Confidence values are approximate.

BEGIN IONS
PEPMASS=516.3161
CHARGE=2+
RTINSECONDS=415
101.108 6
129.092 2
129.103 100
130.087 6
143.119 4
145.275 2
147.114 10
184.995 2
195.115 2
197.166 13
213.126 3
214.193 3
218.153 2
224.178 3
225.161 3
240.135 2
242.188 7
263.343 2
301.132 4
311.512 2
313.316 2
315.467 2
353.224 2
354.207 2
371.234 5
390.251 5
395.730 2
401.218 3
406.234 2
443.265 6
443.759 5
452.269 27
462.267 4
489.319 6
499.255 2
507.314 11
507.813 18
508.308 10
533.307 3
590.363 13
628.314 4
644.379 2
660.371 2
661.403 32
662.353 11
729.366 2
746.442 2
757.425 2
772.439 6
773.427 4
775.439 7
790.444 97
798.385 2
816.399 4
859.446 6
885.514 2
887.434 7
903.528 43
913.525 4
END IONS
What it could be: {"KIEATVSRK": "near certain, 99%"}
Modified residues: none
Theoretical neutral mass: 1030.6135 Da
Mass error: +4.0 ppm
Explained intensity: 78%
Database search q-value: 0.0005
Measured neutral mass: 1030.618 Da
Order taken from the database: S7-R8
Identified fragments: a_1 at 101.108 | y_1-H2O at 129.103 | y_1-NH3 at 130.087 | y_1 at 147.114 | b_4-NH3^2 at 213.126 | a_2 at 214.193 | b_2-H2O at 224.178 | b_2-NH3 at 225.161 | b_2 at 242.188 | b_3-H2O at 353.224 | b_3-NH3 at 354.207 | b_3 at 371.234 | y_3 at 390.251 | y_7^2 at 395.730 | b_8^2 at 443.265 | y_8-NH3^2 at 443.759 | y_8^2 at 452.269 | y_4 at 489.319 | precursor-H2O^2 at 507.314 | precursor-NH3^2 at 507.813 | y_5 at 590.363 | y_6-NH3 at 644.379 | y_6 at 661.403 | y_7-H2O at 772.439 | y_7-NH3 at 773.427 | y_7 at 790.444 | b_8 at 885.514 | y_8 at 903.528

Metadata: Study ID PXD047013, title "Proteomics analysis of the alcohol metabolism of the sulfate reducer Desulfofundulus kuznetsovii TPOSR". The biological material was derived from Desulfofundulus sp. TPOSR. Sample conditions: strain: TPOSR (DSM 110707); genome: GCF_011393055.1; material: cells; treatment: lactate (20 mM) as electron donor; time: mid-exponential phase. Enzymatic digestion was performed using trypsin. Recorded with HCD fragmentation (instrument: Orbitrap Exploris 480).